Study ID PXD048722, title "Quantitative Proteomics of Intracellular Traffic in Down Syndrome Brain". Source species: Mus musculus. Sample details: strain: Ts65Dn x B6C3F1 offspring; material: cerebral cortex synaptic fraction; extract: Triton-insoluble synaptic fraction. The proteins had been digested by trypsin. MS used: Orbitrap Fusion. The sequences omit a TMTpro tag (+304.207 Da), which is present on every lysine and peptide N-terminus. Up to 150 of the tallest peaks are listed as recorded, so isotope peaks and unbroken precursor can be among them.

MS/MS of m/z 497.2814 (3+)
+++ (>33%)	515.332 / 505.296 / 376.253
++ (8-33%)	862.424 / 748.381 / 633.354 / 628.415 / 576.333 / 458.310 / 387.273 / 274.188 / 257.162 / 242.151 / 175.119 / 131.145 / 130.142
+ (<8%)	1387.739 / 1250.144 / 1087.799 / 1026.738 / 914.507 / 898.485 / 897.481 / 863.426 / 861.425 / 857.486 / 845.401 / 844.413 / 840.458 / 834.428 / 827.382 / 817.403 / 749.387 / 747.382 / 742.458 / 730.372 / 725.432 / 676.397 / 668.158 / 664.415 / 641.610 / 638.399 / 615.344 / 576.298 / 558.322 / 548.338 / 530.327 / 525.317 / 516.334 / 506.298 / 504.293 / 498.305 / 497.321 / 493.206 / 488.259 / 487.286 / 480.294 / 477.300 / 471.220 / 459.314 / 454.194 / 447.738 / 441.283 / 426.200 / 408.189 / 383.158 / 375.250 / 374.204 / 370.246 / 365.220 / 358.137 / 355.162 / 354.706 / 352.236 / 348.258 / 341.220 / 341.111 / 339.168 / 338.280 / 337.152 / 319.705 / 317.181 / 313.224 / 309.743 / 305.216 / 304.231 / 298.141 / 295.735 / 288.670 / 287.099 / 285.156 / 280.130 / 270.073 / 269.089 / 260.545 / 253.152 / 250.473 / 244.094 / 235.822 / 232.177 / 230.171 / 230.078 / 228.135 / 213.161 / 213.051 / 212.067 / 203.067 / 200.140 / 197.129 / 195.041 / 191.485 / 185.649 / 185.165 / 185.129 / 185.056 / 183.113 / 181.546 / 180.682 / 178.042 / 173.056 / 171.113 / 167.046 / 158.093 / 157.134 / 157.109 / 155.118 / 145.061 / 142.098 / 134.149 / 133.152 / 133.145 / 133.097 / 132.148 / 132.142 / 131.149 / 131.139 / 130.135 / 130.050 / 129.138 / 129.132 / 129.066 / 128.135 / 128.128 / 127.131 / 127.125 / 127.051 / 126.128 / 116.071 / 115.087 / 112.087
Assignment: AEAGDNLGALVR 0.99
PTMs: only the fixed ones
Monoisotopic mass: 1488.8221 Da
Precursor error: +0.2 ppm
Cleavages seen: 11 of 11
Protein match: Elongation factor Tu, mitochondrial (Tufm, Q8BFR5)
Species: Mus musculus
Order not fixed by the main ion series: none
Peak labels: imm(R-NH3) (112.087); tag reporter (126.128); tag reporter (127.125); tag reporter (127.131); tag reporter (128.128); tag reporter (128.135); internal AG (129.066); tag reporter (129.132); tag reporter (129.138); tag reporter (130.135); tag reporter (130.142); tag reporter (131.139); tag reporter (131.145); tag reporter (131.149); tag reporter (132.142); tag reporter (132.148); tag reporter (133.145); tag reporter (133.152); tag reporter (134.149); internal GD-CO (145.061); y1-H2O (157.109); internal AL-CO (157.134); y1-NH3 (158.093); internal LG (171.113); internal GD (173.056); y1 (175.119); internal AL (185.129); internal LV-CO (185.165); internal NL-CO (200.140); internal LV (213.161); internal NL (228.135); internal DN (230.078); internal LGA (242.151); internal AGD (244.094); y2-NH3 (257.162); y2 (274.188); internal NLG (285.156); internal GDN (287.099); cleaved tag (305.216); internal GALV (341.220); a1 (348.258); internal AGDN (358.137); y3-NH3 (370.246); b1 (376.253); y3 (387.273); y4-NH3 (441.283); y4 (458.310); y4 isotope (459.314); a2 (477.300); b2-H2O (487.286); b2 (505.296); b2 isotope (506.298); y5 (515.332); y5 isotope (516.334); a3 (548.338); b3-H2O (558.322); b3 (576.333); b4-H2O (615.344); y6 (628.415); b4 (633.354); y7-NH3 (725.432); b5-H2O (730.372); y7 (742.458); b5 (748.381); b5 isotope (749.387); a6 (834.428); y8-NH3 (840.458); b6-H2O (844.413); b6-NH3 (845.401); y8 (857.486); b6 (862.424); b6 isotope (863.426); y9-NH3 (897.481); y9-NH3 isotope (898.485); y9 (914.507)